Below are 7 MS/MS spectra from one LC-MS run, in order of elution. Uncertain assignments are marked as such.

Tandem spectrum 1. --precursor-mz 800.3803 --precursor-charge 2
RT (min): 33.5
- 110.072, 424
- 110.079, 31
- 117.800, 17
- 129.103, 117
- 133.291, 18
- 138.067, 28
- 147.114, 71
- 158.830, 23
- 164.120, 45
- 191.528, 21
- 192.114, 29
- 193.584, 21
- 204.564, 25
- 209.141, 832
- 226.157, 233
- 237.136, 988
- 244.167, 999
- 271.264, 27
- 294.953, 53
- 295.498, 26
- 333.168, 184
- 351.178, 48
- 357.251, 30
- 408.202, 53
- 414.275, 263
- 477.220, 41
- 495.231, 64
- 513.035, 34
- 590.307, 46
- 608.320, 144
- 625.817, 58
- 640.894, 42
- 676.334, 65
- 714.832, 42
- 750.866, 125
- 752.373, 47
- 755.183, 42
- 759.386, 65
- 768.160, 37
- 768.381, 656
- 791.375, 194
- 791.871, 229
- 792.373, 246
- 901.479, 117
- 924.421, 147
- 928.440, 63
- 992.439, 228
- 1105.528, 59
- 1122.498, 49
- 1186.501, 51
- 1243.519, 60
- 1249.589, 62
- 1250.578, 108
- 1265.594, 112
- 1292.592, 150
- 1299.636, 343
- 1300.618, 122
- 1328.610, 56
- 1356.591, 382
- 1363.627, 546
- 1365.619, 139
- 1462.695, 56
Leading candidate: HVNGSLGSGDM(+15.99)DGLPK (0.99)
PTMs: oxidation on M11; Elemental formula: C65H106N20O25S; Bond coverage: 13 of 15
Annotation: y_2 = 244.17 | b_2 = 237.14 | a_2 = 209.14 | parent-CH4SO 2+ = 768.38 | y_14 = 1363.63 | H immonium = 110.07 | b_14 = 1356.59 | y_4 = 414.28 | b_9-NH3 = 792.37 | y_2-H2O = 226.16 | parent-NH3 2+ = 791.87 | y_10 = 992.44 | y_7 = 791.38 | b_3-H2O = 333.17 | b_14-CH4SO = 1292.59 | b_10 = 924.42 | b_6 = 608.32 | y_1-H2O = 129.10 | y_1 = 147.11 | y_6 = 676.33 | b_5 = 495.23 | y_10-CH4SO = 928.44 | y_13 = 1249.59 | b_13 = 1243.52 | y_11 = 1105.53 | y_15 = 1462.70 | b_4 = 408.20 | b_3 = 351.18 | b_8 = 752.37 | b_6-H2O = 590.31 | b_5-H2O = 477.22 | y_3 = 357.25

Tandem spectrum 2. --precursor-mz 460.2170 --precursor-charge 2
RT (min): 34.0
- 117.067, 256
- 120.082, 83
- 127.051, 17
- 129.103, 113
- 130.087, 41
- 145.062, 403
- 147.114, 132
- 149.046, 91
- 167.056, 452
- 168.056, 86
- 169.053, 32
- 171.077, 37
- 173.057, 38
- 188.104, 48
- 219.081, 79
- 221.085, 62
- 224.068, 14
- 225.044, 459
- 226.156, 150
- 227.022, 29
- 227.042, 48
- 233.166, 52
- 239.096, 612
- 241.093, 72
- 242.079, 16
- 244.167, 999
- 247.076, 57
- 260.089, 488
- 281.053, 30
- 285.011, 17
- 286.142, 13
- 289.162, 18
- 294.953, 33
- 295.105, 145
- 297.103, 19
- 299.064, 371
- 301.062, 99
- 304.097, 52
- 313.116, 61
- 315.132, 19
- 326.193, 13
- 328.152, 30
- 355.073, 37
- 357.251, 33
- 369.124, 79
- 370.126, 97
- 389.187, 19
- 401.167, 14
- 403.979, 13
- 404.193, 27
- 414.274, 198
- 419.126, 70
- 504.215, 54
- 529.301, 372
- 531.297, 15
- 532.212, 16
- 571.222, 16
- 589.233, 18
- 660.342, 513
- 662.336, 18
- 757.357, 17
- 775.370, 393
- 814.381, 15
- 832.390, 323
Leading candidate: SGDMDGLPK (0.99)
PTMs: none; Elemental formula: C37H62N10O15S; Bond coverage: 8 of 8
Annotation: y_2 = 244.17 | y_6 = 660.34 | b_3 = 260.09 | b_2 = 145.06 | y_7 = 775.37 | y_5 = 529.30 | y_8 = 832.39 | a_2 = 117.07 | y_4 = 414.27 | y_2-H2O = 226.16 | y_1 = 147.11 | y_1-H2O = 129.10 | int DM-CO = 219.08 | int GDMD = 419.13 | int DM = 247.08 | int GDM = 304.10 | y_1-NH3 = 130.09 | int GD = 173.06 | y_3 = 357.25 | y_7-H2O = 757.36 | b_2-H2O = 127.05 | b_3-H2O = 242.08 | y_8-H2O = 814.38 | int DGL = 286.14

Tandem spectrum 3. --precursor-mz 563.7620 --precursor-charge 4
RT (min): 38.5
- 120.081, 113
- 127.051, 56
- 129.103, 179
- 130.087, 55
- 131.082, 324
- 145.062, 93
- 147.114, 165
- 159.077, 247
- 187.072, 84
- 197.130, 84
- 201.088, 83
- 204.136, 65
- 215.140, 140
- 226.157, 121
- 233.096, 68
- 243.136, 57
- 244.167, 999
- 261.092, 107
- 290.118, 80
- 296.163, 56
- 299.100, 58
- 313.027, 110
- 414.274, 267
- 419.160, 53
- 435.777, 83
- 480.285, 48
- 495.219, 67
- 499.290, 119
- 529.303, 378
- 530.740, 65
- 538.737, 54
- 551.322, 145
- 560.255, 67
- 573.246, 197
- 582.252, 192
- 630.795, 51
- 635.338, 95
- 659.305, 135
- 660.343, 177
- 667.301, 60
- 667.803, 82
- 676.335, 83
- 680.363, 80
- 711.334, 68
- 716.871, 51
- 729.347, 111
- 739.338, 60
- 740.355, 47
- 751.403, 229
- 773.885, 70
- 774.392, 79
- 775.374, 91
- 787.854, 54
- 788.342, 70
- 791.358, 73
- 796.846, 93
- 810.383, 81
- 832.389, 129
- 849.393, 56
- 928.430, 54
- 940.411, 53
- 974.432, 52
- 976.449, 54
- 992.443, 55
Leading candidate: SAM(+15.99)EPHHVNGSLGSGDMDGLPK (0.90); or SAMEPHHVNGSLGSGDM(+15.99)DGLPK (0.05)
The peaks do not settle the modification site.
PTMs: oxidation on M3; Elemental formula: C92H146N28O34S2; Bond coverage: 12 of 21
Annotation (top candidate): y_2 = 244.17 | y_5 = 529.30 | a_2 = 131.08 | y_4 = 414.27 | b_2 = 159.08 | b_11-H2O 2+ = 573.25 | b_11 2+ = 582.25 | y_1-H2O = 129.10 | y_6 = 660.34 | y_1 = 147.11 | y_8 = 832.39 | y_2-H2O = 226.16 | b_16 2+ = 796.85 | int GS = 145.06 | y_7 = 775.37 | b_13 2+ M+1 = 667.80 | b_13 2+ = 667.30 | b_15 2+ = 739.34 | int GS-H2O = 127.05 | y_1-NH3 = 130.09 | y_10 = 976.45 | b_10 2+ = 538.74

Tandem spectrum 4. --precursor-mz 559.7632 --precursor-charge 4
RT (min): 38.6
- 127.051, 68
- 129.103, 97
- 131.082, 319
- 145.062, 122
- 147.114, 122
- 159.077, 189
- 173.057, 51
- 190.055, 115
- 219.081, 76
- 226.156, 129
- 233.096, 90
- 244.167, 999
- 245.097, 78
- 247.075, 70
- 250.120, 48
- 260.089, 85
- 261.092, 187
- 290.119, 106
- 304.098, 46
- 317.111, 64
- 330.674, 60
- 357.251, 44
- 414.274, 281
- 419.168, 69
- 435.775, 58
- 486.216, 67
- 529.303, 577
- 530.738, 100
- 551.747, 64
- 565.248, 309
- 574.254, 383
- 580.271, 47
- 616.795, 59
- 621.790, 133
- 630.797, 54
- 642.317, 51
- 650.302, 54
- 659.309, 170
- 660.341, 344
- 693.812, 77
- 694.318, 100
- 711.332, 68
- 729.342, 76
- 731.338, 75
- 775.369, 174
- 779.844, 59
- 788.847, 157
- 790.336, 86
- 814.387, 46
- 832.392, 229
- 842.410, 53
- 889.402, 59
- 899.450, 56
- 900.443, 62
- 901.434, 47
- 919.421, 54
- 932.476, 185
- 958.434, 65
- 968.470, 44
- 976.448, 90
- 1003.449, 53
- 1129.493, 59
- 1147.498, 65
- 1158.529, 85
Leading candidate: SAMEPHHVNGSLGSGDMDGLPK (0.99)
PTMs: none; Elemental formula: C92H146N28O33S2; Bond coverage: 17 of 21
Annotation: y_2 = 244.17 | y_5 = 529.30 | b_11 2+ = 574.25 | y_6 = 660.34 | a_2 = 131.08 | b_11-H2O 2+ = 565.25 | y_4 = 414.27 | y_8 = 832.39 | b_2 = 159.08 | int ME = 261.09 | y_7 = 775.37 | b_13 2+ = 659.31 | b_16 2+ = 788.85 | b_12-H2O 2+ = 621.79 | y_2-H2O = 226.16 | y_1 = 147.11 | int GS = 145.06 | b_3 = 290.12 | b_10 2+ = 530.74 | b_14-NH3 2+ = 694.32 | y_1-H2O = 129.10 | y_10 = 976.45 | int ME-CO = 233.10 | b_7 = 790.34 | int SGD = 260.09 | b_14-H2O 2+ = 693.81 | int DM-CO = 219.08 | b_15 2+ = 731.34 | int DM = 247.08 | int GS-H2O = 127.05 | y_10-H2O = 958.43 | b_11 = 1147.50 | int GSGD = 317.11 | y_18-H2O 2+ = 900.44 | y_6 2+ = 330.67 | b_8 = 889.40 | b_16-H2O 2+ = 779.84 | b_11-H2O = 1129.49 | b_12 2+ = 630.80 | b_13-H2O 2+ = 650.30 | y_9 = 919.42 | b_9 = 1003.45 | int GD = 173.06 | int PHHVNG = 642.32 | y_12-NH3 2+ = 580.27 | int GDM = 304.10 | y_8-H2O = 814.39 | y_3 = 357.25

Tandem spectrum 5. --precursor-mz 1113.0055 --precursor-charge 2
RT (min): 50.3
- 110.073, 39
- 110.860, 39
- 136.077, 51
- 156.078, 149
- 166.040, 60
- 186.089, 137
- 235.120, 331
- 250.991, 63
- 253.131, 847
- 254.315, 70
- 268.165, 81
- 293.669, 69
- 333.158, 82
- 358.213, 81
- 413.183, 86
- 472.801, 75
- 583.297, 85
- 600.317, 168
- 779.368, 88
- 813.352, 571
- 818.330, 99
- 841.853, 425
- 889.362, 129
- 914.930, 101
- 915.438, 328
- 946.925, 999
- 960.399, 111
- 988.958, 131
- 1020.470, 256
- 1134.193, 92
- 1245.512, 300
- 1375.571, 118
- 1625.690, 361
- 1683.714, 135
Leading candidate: ANFPLGPGPEGPMAAM(+15.99)SAMEPH (0.50); or ANFPLGPGPEGPMAAMSAM(+15.99)EPH (0.40)
The peaks do not settle the modification site.
Annotation (top candidate): y_19 2+ = 946.93 | y_2 = 253.13 | y_16 2+ = 813.35 | y_17 2+ = 841.85 | y_16 = 1625.69 | y_2-H2O = 235.12 | y_12 = 1245.51 | y_20 2+ = 1020.47 | b_6 = 600.32 | y_1 = 156.08 | b_2 = 186.09 | y_8 = 889.36 | y_9 = 960.40 | y_19-CH4SO 2+ = 914.93 | y_7 = 818.33 | b_4-NH3 = 413.18 | b_6-NH3 = 583.30 | b_3 = 333.16 | int FPL = 358.21 | H immonium = 110.07

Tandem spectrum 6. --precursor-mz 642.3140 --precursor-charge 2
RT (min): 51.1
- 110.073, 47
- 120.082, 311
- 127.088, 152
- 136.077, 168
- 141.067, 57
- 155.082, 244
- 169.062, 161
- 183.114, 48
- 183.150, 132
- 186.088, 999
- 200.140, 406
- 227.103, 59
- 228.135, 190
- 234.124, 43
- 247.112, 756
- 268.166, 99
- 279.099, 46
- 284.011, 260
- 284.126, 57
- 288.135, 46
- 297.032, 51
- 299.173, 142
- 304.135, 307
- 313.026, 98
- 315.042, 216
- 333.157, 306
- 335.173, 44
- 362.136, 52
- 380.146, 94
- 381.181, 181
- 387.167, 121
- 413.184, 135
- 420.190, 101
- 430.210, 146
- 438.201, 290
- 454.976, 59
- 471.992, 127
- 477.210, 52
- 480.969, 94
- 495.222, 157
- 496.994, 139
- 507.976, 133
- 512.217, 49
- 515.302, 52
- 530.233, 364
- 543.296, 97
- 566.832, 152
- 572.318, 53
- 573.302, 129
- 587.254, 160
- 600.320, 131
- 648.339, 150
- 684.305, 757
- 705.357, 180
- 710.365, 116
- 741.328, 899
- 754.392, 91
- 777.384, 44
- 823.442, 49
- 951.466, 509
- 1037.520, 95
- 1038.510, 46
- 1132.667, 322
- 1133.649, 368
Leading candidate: ANFPLGPGPEGPM (0.99)
PTMs: none; Elemental formula: C58H86N14O17S; Bond coverage: 9 of 12
Annotation: b_2 = 186.09 | y_8 = 741.33 | y_7 = 684.31 | y_2 = 247.11 | y_10 = 951.47 | y_5 = 530.23 | F immonium = 120.08 | y_3 = 304.14 | b_3 = 333.16 | int PGPEG = 438.20 | int GP = 155.08 | int PGPE = 381.18 | b_2-NH3 = 169.06 | y_6 = 587.25 | int GP-CO = 127.09 | b_4 = 430.21 | b_4-NH3 = 413.18 | b_6 = 600.32 | int PLG = 268.17 | b_5 = 543.30 | b_11 = 1037.52 | b_8 = 754.39 | int PE = 227.10 | int GPE = 284.13 | a_5 = 515.30 | y_5-H2O = 512.22

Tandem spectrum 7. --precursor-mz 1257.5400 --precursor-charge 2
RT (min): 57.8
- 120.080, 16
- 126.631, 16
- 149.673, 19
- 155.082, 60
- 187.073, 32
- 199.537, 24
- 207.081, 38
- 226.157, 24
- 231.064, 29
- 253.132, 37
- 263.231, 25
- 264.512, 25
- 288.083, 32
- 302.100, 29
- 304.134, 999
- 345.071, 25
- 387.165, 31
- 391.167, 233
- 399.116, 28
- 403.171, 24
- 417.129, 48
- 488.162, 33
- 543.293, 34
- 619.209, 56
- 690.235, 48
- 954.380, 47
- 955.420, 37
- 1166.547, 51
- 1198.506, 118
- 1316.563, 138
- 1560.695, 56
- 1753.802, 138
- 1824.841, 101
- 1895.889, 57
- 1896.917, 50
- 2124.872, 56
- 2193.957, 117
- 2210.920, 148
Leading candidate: DDGEMAAAGTFLHPFPSESYSPGM (0.90)
PTMs: none; Elemental formula: C110H156N26O38S2; Bond coverage: 11 of 23
Annotation: y_3 = 304.13 | y_4 = 391.17 | b_21 = 2210.92 | b_13 = 1316.56 | y_16 = 1753.80 | y_11 = 1198.51 | y_17 = 1824.84 | int PG = 155.08 | y_18 = 1895.89 | b_6 = 619.21 | b_15 = 1560.70 | b_4 = 417.13 | b_7 = 690.24 | y_9 = 954.38 | y_2 = 207.08 | int GE = 187.07 | b_3 = 288.08 | b_2 = 231.06 | int DGE = 302.10 | b_4-H2O = 399.12 | F immonium = 120.08

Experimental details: The material is from Homo sapiens. For these spectra the fragmentation method was HCD.